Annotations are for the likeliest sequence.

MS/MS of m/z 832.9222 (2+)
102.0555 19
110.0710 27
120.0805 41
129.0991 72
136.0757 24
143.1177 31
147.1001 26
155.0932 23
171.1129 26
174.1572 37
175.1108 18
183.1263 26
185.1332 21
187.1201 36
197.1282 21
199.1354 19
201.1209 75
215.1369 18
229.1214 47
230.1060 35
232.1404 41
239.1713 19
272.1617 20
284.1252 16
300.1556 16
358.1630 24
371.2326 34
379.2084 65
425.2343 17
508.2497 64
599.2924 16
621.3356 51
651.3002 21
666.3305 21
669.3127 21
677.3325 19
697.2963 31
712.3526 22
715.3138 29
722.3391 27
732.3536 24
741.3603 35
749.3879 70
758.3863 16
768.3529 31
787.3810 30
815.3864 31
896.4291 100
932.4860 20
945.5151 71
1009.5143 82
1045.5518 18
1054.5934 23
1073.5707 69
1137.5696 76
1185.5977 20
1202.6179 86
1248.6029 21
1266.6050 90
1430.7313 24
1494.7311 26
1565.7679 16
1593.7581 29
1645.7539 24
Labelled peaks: 102.06 -> imm(E), 120.08 -> imm(F), 143.12 -> a2, 171.11 -> b2, 232.14 -> y2, 300.16 -> internal-AN(+0.98)L, 358.16 -> internal-N(+0.98)LE, 379.21 -> y3, 508.25 -> y4, 621.34 -> y5, 749.39 -> y6, 896.43 -> y7, 945.52 -> y8-64, 1009.51 -> y8, 1073.57 -> y9-64, 1137.57 -> y9, 1202.62 -> y10-64, 1248.60 -> y10-18, 1266.61 -> y10, 1430.73 -> y12-64, 1494.73 -> y12, 1565.77 -> y13
ID: VAN(+0.98)LEQLM(+15.99)QLEFGR - 0.98
Modified residues: deamidation on N3 and oxidation on M8
Elemental formula: C72H117N19O24S
Monoisotopic mass: 1663.8240 Da
Mass error: +3.5 ppm
Share of listed intensity explained: 49%
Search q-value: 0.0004
Order taken from the database: N3-L4, G13-R14

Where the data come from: Digestion was done with trypsin.